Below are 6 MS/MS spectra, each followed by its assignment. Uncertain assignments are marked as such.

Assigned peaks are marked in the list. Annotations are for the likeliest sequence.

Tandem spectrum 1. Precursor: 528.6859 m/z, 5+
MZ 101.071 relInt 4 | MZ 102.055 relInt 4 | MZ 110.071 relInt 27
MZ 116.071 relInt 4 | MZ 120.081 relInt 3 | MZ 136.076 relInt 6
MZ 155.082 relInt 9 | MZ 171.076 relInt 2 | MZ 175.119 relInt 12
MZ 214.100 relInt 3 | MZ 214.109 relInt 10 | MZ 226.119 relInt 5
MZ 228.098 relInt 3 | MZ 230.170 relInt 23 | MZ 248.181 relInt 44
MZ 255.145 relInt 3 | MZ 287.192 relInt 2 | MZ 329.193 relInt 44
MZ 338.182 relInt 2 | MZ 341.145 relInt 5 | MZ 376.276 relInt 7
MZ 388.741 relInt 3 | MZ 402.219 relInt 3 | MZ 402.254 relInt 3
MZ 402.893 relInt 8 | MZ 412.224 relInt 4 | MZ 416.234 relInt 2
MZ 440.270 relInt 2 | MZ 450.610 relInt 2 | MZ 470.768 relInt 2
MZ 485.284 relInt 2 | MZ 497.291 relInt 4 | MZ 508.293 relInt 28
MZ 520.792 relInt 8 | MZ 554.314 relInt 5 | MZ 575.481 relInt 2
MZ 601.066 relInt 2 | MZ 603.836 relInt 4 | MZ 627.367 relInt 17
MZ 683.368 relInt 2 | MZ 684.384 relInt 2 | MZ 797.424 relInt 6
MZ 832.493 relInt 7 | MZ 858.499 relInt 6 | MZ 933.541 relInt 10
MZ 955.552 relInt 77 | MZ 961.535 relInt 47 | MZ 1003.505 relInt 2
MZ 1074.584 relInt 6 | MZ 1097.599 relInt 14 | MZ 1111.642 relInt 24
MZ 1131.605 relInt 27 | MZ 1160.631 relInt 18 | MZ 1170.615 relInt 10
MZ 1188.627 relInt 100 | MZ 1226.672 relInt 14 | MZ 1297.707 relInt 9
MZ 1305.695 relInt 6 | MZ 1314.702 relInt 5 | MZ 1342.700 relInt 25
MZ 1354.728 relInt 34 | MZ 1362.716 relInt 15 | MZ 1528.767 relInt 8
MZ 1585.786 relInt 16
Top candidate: no reliable match

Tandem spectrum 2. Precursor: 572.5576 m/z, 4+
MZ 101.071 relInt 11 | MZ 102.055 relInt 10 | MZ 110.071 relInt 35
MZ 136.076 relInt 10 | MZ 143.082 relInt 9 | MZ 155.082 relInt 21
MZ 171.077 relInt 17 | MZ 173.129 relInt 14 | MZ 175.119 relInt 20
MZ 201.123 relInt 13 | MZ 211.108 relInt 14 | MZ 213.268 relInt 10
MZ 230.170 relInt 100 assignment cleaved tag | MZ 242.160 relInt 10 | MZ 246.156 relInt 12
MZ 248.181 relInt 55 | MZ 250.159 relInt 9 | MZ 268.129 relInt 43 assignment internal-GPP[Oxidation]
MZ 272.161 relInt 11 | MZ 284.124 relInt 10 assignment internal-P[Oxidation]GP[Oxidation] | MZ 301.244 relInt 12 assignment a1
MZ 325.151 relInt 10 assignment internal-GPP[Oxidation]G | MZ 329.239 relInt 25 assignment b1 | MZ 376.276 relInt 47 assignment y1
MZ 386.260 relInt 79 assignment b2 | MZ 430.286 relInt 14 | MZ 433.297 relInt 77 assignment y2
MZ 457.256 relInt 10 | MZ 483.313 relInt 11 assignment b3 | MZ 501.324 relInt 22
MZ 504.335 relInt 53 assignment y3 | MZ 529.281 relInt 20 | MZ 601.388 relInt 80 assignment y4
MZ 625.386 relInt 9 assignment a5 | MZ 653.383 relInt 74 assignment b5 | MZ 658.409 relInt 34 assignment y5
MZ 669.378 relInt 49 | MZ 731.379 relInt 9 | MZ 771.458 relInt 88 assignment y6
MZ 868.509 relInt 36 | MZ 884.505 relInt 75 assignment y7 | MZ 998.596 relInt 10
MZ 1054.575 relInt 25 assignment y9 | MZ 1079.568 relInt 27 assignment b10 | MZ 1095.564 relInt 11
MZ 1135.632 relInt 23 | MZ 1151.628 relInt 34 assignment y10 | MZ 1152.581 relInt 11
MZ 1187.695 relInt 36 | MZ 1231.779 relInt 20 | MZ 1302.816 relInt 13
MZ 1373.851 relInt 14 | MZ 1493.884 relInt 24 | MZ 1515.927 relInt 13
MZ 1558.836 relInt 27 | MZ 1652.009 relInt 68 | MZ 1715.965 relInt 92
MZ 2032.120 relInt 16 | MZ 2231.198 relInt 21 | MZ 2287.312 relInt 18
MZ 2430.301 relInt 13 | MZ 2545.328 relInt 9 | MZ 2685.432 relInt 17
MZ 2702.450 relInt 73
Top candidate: [TMT6plex]-VGPP[Oxidation]GPSGNAGPP[Oxidation]GP[Oxidation]P[Oxidation]GPAGK[TMT6plex]
Reliability: 55%
Lower-ranked matches: [TMT6plex]-VGPP[Oxidation]GP[Oxidation]SGNAGPP[Oxidation]GPP[Oxidation]GPAGK[TMT6plex], 10%

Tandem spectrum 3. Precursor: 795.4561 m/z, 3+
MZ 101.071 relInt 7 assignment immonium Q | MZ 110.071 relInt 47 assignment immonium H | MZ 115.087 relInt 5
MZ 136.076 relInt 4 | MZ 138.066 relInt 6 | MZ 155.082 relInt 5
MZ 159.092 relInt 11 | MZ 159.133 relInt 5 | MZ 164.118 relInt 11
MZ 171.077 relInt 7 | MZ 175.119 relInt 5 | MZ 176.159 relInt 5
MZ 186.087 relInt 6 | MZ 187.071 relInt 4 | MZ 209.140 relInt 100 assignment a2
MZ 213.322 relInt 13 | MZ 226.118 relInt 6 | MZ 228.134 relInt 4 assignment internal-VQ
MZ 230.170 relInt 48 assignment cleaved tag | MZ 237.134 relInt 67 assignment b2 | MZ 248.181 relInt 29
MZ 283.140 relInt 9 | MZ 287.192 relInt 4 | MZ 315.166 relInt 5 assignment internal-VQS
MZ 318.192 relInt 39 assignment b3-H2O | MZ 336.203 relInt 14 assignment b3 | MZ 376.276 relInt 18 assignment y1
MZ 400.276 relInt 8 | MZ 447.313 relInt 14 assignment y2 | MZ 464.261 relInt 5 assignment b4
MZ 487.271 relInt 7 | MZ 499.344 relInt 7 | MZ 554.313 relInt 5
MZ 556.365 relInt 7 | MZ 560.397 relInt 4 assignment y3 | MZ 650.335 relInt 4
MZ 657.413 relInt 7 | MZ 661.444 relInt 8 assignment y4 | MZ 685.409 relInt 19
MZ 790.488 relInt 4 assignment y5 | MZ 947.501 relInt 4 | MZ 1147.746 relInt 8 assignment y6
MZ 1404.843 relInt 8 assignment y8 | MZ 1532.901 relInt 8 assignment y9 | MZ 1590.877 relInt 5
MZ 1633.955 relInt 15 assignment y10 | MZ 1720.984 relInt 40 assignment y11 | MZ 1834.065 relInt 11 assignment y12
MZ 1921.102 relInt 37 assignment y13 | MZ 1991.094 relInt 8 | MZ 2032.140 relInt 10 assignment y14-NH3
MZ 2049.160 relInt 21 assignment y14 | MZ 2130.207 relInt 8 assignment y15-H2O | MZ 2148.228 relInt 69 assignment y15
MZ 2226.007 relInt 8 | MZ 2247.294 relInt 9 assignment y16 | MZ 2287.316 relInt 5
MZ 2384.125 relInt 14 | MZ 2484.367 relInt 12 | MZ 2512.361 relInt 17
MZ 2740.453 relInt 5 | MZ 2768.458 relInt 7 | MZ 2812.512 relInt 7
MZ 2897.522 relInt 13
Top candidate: HVVQSISTQQEK[TMT6plex]ETIAK[TMT6plex]
Reliability: 99%
Lower-ranked matches: none

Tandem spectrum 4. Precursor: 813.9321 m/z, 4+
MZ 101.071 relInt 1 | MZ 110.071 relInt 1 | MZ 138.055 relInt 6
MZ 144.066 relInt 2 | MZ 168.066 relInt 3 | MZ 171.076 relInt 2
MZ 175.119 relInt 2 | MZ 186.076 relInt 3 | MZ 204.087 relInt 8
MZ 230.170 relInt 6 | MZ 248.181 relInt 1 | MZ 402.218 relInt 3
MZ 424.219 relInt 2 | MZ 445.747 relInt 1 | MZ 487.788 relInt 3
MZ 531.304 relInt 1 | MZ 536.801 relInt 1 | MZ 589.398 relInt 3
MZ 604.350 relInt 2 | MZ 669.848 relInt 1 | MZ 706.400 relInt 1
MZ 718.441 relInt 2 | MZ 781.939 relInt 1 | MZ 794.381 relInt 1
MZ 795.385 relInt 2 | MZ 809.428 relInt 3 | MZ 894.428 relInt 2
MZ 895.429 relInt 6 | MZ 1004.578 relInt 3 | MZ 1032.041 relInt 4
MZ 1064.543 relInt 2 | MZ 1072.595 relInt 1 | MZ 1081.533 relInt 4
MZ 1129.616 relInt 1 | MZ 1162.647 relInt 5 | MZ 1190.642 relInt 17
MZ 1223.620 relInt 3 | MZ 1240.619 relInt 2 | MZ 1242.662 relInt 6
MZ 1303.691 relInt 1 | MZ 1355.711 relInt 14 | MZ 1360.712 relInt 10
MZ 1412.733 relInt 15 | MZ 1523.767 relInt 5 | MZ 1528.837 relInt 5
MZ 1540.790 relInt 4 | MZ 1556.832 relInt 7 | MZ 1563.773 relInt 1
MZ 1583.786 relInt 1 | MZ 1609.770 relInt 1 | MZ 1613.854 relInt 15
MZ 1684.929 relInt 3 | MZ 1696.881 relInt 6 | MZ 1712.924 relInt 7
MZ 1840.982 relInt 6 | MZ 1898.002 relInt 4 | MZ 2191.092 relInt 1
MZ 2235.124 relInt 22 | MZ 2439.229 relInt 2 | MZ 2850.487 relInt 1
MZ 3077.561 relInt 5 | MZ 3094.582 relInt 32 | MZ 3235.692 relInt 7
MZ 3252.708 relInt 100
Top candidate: unknown

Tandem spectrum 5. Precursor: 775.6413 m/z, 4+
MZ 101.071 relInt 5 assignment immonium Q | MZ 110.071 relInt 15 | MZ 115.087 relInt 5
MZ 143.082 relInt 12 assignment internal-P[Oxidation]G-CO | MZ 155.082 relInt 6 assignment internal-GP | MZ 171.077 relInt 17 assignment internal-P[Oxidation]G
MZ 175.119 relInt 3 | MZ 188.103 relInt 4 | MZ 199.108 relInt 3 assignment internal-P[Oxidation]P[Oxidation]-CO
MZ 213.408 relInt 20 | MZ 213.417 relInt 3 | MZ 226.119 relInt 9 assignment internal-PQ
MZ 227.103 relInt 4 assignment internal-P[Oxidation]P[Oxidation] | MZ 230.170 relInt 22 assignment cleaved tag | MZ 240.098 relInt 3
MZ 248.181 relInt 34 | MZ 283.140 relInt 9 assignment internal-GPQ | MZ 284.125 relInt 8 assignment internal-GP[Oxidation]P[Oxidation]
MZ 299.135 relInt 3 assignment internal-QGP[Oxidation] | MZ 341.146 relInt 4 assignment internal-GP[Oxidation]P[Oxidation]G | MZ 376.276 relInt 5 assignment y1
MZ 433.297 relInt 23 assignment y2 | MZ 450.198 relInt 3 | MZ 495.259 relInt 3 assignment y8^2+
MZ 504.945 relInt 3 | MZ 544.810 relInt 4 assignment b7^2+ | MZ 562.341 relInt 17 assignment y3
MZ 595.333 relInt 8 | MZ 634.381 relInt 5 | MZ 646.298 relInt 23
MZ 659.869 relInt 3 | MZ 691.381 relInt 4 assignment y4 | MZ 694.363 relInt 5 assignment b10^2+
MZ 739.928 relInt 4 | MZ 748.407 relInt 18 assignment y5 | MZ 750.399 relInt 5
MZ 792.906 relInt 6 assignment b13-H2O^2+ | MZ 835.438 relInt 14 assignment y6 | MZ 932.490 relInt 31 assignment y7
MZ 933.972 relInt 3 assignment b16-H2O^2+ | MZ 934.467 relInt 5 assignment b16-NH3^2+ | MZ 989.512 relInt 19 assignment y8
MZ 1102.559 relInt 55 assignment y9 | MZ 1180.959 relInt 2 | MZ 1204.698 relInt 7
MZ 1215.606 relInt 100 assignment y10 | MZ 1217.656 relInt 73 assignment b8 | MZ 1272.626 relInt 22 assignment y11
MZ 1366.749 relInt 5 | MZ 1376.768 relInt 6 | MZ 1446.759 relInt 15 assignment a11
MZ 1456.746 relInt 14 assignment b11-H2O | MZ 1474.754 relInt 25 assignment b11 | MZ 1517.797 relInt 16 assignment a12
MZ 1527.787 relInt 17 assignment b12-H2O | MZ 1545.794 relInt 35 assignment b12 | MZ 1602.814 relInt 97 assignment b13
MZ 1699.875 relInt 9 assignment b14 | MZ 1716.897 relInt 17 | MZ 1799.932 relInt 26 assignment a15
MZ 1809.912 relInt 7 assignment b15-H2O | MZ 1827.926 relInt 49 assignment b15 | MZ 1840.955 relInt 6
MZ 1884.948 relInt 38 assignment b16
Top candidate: [TMT6plex]-GESGNK[TMT6plex]GEP[Oxidation]GSAGPQGP[Oxidation]P[Oxidation]GPSGEEGK[TMT6plex]
Reliability: 75%
Lower-ranked matches: none

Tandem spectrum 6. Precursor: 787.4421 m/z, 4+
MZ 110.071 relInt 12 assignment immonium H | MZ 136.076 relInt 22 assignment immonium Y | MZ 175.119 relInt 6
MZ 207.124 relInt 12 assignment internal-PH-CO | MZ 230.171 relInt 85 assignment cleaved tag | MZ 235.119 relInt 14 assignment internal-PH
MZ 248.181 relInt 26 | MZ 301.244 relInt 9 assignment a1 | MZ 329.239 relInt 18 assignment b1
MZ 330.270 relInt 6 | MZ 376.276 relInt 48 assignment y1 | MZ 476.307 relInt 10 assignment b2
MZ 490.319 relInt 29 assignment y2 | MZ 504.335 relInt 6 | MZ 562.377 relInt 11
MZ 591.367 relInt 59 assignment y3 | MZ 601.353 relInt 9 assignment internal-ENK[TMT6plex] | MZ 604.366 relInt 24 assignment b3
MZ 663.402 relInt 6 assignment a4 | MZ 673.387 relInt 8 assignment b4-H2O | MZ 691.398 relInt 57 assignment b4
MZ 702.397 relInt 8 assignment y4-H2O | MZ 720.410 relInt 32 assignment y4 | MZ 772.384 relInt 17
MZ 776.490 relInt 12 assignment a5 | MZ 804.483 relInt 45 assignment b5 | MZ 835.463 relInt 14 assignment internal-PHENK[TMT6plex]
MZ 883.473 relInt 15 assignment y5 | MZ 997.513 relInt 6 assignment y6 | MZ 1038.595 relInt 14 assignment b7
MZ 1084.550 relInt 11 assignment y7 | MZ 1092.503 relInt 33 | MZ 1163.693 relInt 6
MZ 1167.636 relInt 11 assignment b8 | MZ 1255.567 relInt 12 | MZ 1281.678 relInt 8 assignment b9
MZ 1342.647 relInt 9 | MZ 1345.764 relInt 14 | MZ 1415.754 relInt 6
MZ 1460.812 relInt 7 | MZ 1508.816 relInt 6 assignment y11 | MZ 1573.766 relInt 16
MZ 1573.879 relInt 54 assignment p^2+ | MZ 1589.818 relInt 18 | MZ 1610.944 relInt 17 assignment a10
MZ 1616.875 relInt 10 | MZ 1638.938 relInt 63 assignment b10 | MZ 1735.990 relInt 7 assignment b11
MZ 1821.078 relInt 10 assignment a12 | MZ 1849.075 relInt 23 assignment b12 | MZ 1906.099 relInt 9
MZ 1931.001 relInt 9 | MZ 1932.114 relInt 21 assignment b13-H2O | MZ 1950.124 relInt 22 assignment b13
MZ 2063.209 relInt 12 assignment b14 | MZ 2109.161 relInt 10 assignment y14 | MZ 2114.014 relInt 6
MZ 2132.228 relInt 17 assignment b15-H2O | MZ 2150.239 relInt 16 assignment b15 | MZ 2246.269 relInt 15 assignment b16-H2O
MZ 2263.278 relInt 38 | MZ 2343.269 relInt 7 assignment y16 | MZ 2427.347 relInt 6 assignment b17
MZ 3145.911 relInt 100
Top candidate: [TMT6plex]-VFQSLPHENK[TMT6plex]PLTLSNYQ[Deamidated]TNK[TMT6plex]
Reliability: 99%
Lower-ranked matches: none

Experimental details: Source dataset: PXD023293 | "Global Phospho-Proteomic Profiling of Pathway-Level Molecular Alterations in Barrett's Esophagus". The sample is from Homo sapiens. Enzymatic digestion was performed using trypsin. The instrument in this experiment was Q Exactive HF-X. The software merged each recognised isotope cluster into one peak at charge 1.